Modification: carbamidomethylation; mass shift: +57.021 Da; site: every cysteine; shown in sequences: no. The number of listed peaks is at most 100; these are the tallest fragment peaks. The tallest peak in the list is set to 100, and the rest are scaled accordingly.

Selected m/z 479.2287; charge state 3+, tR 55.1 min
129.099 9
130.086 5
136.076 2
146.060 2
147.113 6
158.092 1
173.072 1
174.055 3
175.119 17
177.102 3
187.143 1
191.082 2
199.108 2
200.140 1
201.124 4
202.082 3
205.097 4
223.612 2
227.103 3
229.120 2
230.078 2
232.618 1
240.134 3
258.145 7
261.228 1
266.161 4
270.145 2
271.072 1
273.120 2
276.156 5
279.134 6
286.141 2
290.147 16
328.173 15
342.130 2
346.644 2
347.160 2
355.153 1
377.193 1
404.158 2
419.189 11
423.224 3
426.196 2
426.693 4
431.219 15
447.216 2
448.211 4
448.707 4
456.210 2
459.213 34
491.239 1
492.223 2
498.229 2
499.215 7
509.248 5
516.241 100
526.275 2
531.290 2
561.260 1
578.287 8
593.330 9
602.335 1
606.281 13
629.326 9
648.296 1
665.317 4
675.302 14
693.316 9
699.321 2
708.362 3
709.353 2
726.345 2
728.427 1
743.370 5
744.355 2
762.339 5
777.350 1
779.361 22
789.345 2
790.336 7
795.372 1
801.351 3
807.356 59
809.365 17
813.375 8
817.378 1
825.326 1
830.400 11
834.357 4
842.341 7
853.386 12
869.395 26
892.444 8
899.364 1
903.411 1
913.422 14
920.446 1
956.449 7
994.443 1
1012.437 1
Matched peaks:
y1 +R 175.12
y2 +D 290.15
y3 +E 419.19
y4 +P 516.24
y5 +L 629.33
y6 +N 743.37
y7 +S 830.40
b3 +RGN 328.17
b4 +M 459.21
b5 +F 606.28
b6 +S 693.32
b6^2 347.16
b7 +N 807.36
b8 +L 920.45
b9^2 +P 509.25
y1-NH3 158.09
y2-NH3 273.12
y4-H2O 498.23
y4-NH3 499.22
y6-NH3 726.35
y7-NH3 813.38
b6-H2O 675.30
b7-H2O 789.35
b7-NH3 790.34
b8-NH3 903.41
a4 431.22
a5 578.29
a6 665.32
a7 779.36
a8 892.44
internal-PE-CO 199.11
internal-SN 202.08
internal-PE 227.10
internal-PED 342.13
Call: RGNMFSNLPEDR
Confidence in the match: 0.99
Modifications: none; Elemental formula: C59H94N20O20S; Calculated mass: 1434.6674 Da; Precursor mass error: -2.2 ppm; Intensity explained: 64%; Bonds covered: 9 of 11; Precursor neutral mass: 1434.664 Da

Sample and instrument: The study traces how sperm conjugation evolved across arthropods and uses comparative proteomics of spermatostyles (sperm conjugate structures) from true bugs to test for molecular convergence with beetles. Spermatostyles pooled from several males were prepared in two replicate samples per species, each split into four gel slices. Conditions of this sample: organism: Cuerna striata; material: spermatostyles (pooled from several males); extract: SDS-PAGE gel slice, in-gel tryptic digest; fraction: gel slice 3. Cleavage enzyme: trypsin. The mass spectrometer used for acquisition was Orbitrap Fusion Lumos.